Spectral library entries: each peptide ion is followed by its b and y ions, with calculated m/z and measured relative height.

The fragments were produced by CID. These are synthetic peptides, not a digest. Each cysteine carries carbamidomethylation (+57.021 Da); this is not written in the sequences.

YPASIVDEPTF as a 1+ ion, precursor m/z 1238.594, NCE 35
- 364.1867 / 31 [y3]
- 419.1925 / 17 [b4]
- 493.2293 / 16 [y4]
- 532.2766 / 74 [b5]
- 608.2562 / 10 [y5]
- 631.3450 / 172 [b6]
- 707.3246 / 72 [y6]
- 746.3719 / 427 [b7]
- 820.4087 / 31 [y7]
- 875.4146 / 999 [b8]
- 907.4407 / 29 [y8]
- 972.4673 / 37 [b9]
- 978.4778 / 12 [y9]
- 1073.5150 / 139 [b10]
- 1075.5306 / 31 [y10]

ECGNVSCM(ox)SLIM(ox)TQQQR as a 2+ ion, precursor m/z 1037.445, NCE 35
- 431.2361 / 124 [y3]
- 461.1449 / 17 [b4]
- 559.2947 / 158 [y4]
- 560.2133 / 90 [b5]
- 634.3103 / 5 [y10^2+]
- 647.2454 / 33 [b6]
- 660.3423 / 431 [y5]
- 714.3256 / 28 [y11^2+]
- 757.8416 / 35 [y12^2+]
- 807.2760 / 999 [b7]
- 807.3759 / 999 [y13^2+]
- 807.3777 / 999 [y6]
- 864.3973 / 13 [y14^2+]
- 892.9080 / 155 [y15^2+]
- 920.4619 / 561 [y7]
- 954.3114 / 45 [b8]
- 972.9233 / 21 [y16^2+]
- 1120.5779 / 258 [y9]
- 1154.4275 / 86 [b10]
- 1267.5116 / 291 [b11]
- 1267.6133 / 291 [y10]
- 1414.5470 / 98 [b12]
- 1427.6439 / 179 [y11]
- 1514.6760 / 657 [y12]
- 1515.5946 / 224 [b13]
- 1613.7444 / 70 [y13]
- 1643.6532 / 49 [b14]
- 1727.7874 / 4 [y14]
- 1771.7118 / 22 [b15]
- 1784.8088 / 7 [y15]
- 1899.7704 / 57 [b16]

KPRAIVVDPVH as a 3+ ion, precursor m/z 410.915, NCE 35
- 128.0762 / 1 [y2^2+]
- 156.0768 / 558 [y1]
- 176.6026 / 9 [y3^2+]
- 191.6317 / 1 [b3^2+]
- 226.1550 / 2 [b2]
- 227.1503 / 4 [b4^2+]
- 234.1161 / 20 [y4^2+]
- 255.1452 / 21 [y2]
- 283.6503 / 161 [y5^2+]
- 283.6923 / 161 [b5^2+]
- 333.1845 / 292 [y6^2+]
- 333.2265 / 292 [b6^2+]
- 352.1979 / 707 [y3]
- 382.2561 / 16 [b3]
- 382.7607 / 192 [b7^2+]
- 389.7265 / 13 [y7^2+]
- 425.2451 / 3 [y8^2+]
- 440.2742 / 572 [b8^2+]
- 453.2932 / 4 [b4]
- 467.2249 / 352 [y4]
- 488.8005 / 171 [b9^2+]
- 503.2956 / 15 [y9^2+]
- 538.3348 / 482 [b10^2+]
- 551.8220 / 999 [y10^2+]
- 566.2933 / 404 [y5]
- 566.3773 / 404 [b5]
- 665.3617 / 129 [y6]
- 665.4457 / 129 [b6]
- 764.5141 / 20 [b7]
- 778.4457 / 3 [y7]
- 849.4828 / 5 [y8]
- 879.5411 / 23 [b8]
- 976.5938 / 10 [b9]

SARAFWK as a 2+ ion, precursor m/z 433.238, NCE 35
- 147.1128 / 182 [y1]
- 159.0764 / 76 [b2]
- 276.1525 / 11 [y4^2+]
- 315.1775 / 79 [b3]
- 333.1921 / 143 [y2]
- 354.2030 / 34 [y5^2+]
- 360.1848 / 67 [b6^2+]
- 386.2146 / 41 [b4]
- 389.7216 / 34 [y6^2+]
- 480.2605 / 23 [y3]
- 533.2831 / 403 [b5]
- 551.2977 / 65 [y4]
- 707.3987 / 31 [y5]
- 719.3624 / 999 [b6]
- 778.4359 / 3 [y6]

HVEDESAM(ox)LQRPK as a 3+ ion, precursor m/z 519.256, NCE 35
- 147.1128 / 1 [y1]
- 200.6370 / 4 [y3^2+]
- 237.1346 / 224 [b2]
- 241.1057 / 1 [b4^2+]
- 244.1656 / 80 [y2]
- 264.6663 / 16 [y4^2+]
- 305.6270 / 5 [b5^2+]
- 321.2083 / 48 [y5^2+]
- 349.1430 / 22 [b6^2+]
- 366.1772 / 14 [b3]
- 384.6616 / 26 [b7^2+]
- 394.7260 / 160 [y6^2+]
- 400.2667 / 176 [y3]
- 430.2446 / 74 [y7^2+]
- 458.1793 / 98 [b8^2+]
- 473.7606 / 127 [y8^2+]
- 481.2041 / 141 [b4]
- 528.3253 / 225 [y4]
- 538.2819 / 143 [y9^2+]
- 578.7506 / 7 [b10^2+]
- 595.7953 / 88 [y10^2+]
- 610.2467 / 119 [b5]
- 641.4093 / 289 [y5]
- 656.8011 / 262 [b11^2+]
- 660.3167 / 999 [y11^2+]
- 697.2787 / 119 [b6]
- 705.3275 / 15 [b12^2+]
- 709.8508 / 349 [y12^2+]
- 768.3159 / 258 [b7]
- 788.4447 / 89 [y6]
- 859.4818 / 11 [y7]
- 915.3513 / 102 [b8]
- 946.5139 / 8 [y8]
- 1028.4353 / 10 [b9]
- 1075.5564 / 1 [y9]
- 1156.4939 / 3 [b10]